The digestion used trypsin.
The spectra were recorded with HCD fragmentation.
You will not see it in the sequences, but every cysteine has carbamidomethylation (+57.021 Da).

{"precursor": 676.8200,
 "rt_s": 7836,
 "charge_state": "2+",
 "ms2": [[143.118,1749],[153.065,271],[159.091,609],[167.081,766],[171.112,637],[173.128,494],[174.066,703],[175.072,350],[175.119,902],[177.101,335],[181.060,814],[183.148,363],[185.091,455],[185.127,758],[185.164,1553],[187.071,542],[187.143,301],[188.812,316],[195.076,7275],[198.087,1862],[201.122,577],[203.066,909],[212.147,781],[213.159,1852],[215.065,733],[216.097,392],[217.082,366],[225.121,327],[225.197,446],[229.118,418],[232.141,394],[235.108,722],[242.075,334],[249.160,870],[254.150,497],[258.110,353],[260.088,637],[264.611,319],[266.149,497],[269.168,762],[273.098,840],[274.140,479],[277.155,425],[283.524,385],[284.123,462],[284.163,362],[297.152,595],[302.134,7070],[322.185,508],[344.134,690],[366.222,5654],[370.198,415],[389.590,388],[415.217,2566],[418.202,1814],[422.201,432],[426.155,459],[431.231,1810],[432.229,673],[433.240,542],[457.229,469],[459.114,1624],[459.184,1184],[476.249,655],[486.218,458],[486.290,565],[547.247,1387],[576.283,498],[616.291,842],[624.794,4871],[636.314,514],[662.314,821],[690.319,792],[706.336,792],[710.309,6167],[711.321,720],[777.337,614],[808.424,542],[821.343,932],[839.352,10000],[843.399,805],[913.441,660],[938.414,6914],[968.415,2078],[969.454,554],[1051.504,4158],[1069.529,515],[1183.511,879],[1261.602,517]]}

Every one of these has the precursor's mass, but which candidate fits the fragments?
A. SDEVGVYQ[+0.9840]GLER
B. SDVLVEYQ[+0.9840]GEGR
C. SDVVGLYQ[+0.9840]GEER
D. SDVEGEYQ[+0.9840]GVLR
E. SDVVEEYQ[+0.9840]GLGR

Choose B, SDVLVEYQ[+0.9840]GEGR. In terms of matched b and y ions, the counts are 2 for A, 11 for B, 4 for C, 4 for D and 5 for E.

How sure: 0.99
Annotated peaks:
a2+: 175.072
y1+: 175.119
VL-CO internal: 185.164
Q[+0.9840]G internal: 187.071
VE-CO internal: 201.122
b2+: 203.066
VL internal: 213.159
VE internal: 229.118
y2+: 232.141
a3+: 274.140
b3-H2O+: 284.123
b3+: 302.134
b4+: 415.217
y4+: 418.202
y5+: 547.247
y11-NH3++: 624.794
y6+: 710.309
y7-H2O+: 821.343
y7+: 839.352
y8+: 938.414
y9+: 1051.504